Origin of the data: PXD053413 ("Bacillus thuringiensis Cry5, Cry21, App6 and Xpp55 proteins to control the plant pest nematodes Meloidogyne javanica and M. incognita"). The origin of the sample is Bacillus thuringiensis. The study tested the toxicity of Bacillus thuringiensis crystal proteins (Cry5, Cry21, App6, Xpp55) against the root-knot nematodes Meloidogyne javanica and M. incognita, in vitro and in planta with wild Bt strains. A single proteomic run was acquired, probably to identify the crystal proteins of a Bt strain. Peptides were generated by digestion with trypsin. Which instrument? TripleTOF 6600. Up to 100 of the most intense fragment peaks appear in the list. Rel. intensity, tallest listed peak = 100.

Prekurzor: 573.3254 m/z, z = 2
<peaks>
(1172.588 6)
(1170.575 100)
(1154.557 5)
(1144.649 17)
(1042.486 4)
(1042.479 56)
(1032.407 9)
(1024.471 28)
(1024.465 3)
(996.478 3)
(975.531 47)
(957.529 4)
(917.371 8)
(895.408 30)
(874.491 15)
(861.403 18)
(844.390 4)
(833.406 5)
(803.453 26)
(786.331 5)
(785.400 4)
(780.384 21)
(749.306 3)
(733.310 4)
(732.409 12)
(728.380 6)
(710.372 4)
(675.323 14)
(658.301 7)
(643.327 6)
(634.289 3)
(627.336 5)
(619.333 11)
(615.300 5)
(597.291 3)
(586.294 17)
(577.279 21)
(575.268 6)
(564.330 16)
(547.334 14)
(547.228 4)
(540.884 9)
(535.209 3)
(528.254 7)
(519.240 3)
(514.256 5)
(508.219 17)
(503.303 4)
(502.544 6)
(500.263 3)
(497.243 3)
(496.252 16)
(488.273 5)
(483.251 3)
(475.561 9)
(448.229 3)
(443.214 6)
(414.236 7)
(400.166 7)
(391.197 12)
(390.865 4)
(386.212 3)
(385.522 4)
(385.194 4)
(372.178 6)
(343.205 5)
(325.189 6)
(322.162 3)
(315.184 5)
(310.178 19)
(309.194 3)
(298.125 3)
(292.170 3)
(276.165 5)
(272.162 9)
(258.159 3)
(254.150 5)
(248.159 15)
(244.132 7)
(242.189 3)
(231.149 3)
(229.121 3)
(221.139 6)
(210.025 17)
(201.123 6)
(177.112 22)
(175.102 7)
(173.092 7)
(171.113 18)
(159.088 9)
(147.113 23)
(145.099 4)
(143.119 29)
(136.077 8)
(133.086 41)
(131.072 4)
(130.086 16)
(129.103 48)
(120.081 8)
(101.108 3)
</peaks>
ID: KVEGELEITK
Match confidence: 0.60
Close rivals: another sequence or form 0.40
Measured neutral mass: 1144.636 Da
Peak assignments:
147.113 y1
248.159 y2
732.409 y6
414.236 b4
785.400 b7
500.263 b9²⁺
129.103 y1-H2O
130.086 y1-NH3
386.212 y7-H2O²⁺
101.108 a1
564.330 p-H2O²⁺